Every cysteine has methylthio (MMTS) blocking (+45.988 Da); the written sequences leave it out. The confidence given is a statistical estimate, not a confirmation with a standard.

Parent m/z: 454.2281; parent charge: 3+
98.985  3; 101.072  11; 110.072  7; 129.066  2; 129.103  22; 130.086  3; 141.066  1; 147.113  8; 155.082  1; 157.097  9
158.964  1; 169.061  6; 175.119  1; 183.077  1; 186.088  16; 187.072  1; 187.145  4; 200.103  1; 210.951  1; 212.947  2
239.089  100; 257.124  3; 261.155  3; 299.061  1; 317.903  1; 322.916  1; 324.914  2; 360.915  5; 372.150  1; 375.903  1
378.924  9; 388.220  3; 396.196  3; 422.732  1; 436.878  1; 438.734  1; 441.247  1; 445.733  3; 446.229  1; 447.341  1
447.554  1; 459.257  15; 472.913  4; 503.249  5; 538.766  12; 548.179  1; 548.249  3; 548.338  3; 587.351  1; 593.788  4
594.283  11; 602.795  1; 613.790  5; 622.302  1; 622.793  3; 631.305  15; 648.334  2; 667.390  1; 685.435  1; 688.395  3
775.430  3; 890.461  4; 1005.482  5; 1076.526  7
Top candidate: VGQADDSTKPTNK (prob. 0.99)
Theoretical neutral mass: 1359.6630 Da; Mass error: -0.4 ppm; Matched intensity: 44%; Backbone bonds with an ion: 11 of 12; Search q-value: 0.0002; Source protein: Nuclear pore complex protein Nup214 (NUP214, P35658)
Fragment assignments:
- immonium Q, 101.072
- a2, 129.103
- y1-17, 130.086
- y1, 147.113
- b2, 157.097
- GQA internal, 257.124
- y2, 261.155
- GQAD internal, 372.150
- y7^2, 388.220
- y4-18, 441.247
- y8^2, 445.733
- y4, 459.257
- y9^2, 503.249
- y10^2, 538.766
- y5, 587.351
- y11-18^2, 593.788
- y11-17^2, 594.283
- y11^2, 602.795
- y12-18^2, 622.302
- y12-17^2, 622.793
- y12^2, 631.305
- y6, 688.395
- y7, 775.430
- y8, 890.461
- y9, 1005.482
- y10, 1076.526

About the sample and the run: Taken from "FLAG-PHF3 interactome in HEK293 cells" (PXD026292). Species of origin: Homo sapiens. Sample details: strain: HEK293T; material: cells (anti-FLAG immunoprecipitate); treatment: empty vector control; time: 48 h after transfection; extract: glycine eluate, trypsin digest. The peptides come from proteins digested with trypsin. The instrument in this experiment was Q Exactive; ions were fragmented by HCD.